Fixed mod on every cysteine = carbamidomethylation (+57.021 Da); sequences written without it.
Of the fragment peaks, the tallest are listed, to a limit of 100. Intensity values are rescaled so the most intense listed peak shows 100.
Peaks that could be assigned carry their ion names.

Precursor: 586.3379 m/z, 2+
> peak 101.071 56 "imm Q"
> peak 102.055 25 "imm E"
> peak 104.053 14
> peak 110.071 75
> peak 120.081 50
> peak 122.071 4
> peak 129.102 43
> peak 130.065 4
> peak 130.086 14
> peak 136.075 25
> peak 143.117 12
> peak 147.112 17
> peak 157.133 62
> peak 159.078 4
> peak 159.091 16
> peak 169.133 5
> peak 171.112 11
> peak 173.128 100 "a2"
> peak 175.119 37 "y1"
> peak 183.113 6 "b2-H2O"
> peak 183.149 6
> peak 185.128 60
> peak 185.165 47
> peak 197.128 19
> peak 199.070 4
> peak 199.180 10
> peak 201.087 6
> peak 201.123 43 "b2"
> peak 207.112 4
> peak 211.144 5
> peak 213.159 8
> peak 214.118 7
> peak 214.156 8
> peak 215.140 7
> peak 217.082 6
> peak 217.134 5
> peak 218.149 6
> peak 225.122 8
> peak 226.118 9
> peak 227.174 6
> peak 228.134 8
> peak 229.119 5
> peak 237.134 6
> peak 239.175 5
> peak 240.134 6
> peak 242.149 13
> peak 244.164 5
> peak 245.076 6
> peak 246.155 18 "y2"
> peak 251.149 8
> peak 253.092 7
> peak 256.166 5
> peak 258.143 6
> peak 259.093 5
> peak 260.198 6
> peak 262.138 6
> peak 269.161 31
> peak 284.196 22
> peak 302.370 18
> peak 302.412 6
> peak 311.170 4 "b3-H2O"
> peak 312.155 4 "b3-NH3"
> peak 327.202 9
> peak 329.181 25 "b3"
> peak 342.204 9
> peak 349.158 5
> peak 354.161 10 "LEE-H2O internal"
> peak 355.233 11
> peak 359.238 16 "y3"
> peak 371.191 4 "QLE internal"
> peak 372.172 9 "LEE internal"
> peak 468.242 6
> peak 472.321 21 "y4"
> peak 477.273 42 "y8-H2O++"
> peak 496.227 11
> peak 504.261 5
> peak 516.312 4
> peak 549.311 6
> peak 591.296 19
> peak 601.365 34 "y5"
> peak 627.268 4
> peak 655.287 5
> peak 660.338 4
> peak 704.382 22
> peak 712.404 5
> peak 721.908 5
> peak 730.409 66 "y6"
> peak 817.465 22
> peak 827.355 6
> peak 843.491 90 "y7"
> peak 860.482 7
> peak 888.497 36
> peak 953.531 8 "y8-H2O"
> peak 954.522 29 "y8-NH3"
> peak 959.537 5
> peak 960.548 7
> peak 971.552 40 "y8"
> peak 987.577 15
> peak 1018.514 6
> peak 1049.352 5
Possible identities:
1. SLQLEELLAR	99%
Mods: none | Mass error: +0.3 ppm | Explained intensity: 41% | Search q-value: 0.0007 | Observed mass: 1170.661 Da | Residues the ladder does not order: S1-L2
Looks chimeric with: ALVALLSEVEK (2+, m/z 586.35): y1 147.112, b2 185.128, b3 284.196, b4 355.233, y4 504.261, y5 591.296, y6 704.382, y7 817.465, y8 888.497, y9 987.577

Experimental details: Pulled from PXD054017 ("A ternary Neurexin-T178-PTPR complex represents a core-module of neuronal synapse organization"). Organisms in this study: Mus musculus and Rattus norvegicus. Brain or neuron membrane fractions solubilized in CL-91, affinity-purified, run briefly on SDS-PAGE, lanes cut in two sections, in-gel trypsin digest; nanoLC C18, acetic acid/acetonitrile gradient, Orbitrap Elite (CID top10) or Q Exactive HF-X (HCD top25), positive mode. enzyme=trypsin. Fragmented by HCD.